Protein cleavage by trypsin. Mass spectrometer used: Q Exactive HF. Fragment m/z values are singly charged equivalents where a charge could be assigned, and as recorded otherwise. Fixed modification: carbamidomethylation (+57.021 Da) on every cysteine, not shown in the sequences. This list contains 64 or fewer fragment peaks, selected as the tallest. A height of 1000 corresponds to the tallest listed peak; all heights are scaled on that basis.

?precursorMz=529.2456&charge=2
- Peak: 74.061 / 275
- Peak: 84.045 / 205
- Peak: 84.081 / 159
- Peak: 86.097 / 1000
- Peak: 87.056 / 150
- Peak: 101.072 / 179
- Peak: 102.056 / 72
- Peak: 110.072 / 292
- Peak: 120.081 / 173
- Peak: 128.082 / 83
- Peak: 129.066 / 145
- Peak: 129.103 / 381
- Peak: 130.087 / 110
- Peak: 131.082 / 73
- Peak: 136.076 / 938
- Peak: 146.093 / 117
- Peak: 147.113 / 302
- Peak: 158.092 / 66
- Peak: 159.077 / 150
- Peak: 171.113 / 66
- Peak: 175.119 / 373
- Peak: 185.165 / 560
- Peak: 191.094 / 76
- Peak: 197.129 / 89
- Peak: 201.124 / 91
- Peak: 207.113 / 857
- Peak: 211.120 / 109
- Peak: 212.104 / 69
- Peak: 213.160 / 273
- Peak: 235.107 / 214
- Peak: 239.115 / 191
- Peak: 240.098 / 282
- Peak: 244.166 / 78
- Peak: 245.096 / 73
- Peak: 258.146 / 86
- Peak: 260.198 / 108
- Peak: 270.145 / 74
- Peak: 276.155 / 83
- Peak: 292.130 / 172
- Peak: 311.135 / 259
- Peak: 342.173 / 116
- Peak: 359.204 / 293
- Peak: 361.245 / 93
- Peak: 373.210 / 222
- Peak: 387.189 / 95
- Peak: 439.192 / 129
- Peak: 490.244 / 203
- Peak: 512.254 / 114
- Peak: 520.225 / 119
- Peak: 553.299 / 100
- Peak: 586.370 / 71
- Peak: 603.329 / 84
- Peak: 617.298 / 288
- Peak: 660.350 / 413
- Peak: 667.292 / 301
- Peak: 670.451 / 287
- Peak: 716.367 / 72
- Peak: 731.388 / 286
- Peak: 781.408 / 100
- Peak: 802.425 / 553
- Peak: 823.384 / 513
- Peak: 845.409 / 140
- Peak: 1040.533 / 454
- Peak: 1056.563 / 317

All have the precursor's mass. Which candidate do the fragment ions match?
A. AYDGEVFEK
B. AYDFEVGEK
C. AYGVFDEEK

C.

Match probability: 99%
Annotation: 84.045 -> immonium E-H2O, 84.081 -> immonium K-NH3, 102.056 -> immonium E, 120.081 -> immonium F, 129.103 -> y1-H2O, 130.087 -> y1-NH3, 136.076 -> immonium Y, 147.113 -> y1, 207.113 -> a2, 235.107 -> b2, 258.146 -> y2-H2O, 276.155 -> y2, 292.130 -> b3, 387.189 -> y3-H2O, 520.225 -> y4, 667.292 -> y5, 823.384 -> y7